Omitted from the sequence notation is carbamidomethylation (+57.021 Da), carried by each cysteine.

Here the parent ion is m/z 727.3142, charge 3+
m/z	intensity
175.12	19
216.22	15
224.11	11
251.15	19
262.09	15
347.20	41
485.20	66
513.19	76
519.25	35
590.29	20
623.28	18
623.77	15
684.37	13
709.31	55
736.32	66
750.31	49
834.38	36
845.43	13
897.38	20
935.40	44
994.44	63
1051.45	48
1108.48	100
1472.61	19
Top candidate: TCNHPVPQ(+0.98)HGGPFCAGDATR
ID confidence: 0.95
PTMs: deamidation on Q8
Chemical formula: C90H134N30O30S2
Mass error: -5.3 ppm
Intensity explained: 88%
Bonds covered: 13 of 19
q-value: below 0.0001
Protein's organism: Homo sapiens
Observed mass: 2178.921 Da
Ions assigned: 175.12 y1+ | 347.20 y3+ | 519.25 y5+ | 590.29 y6+ | 750.31 y7+ | 897.38 y8+ | 994.44 y9+ | 1051.45 y10+ | 1108.48 y11+ | 623.28 y12++ | 736.32 y14++ | 834.38 y16++ | 262.09 b2+ | 513.19 b4+ | 709.31 b6+ | 935.40 b8+ | 485.20 a4+

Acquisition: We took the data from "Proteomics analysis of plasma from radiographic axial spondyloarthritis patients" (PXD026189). Organism: Homo sapiens. Sample details: material: depleted plasma; time: baseline; treatment: none (pre-treatment); clinical group: axial spondyloarthritis, non-responder. Enzyme used for proteolysis: trypsin. The instrument used was Q Exactive HF.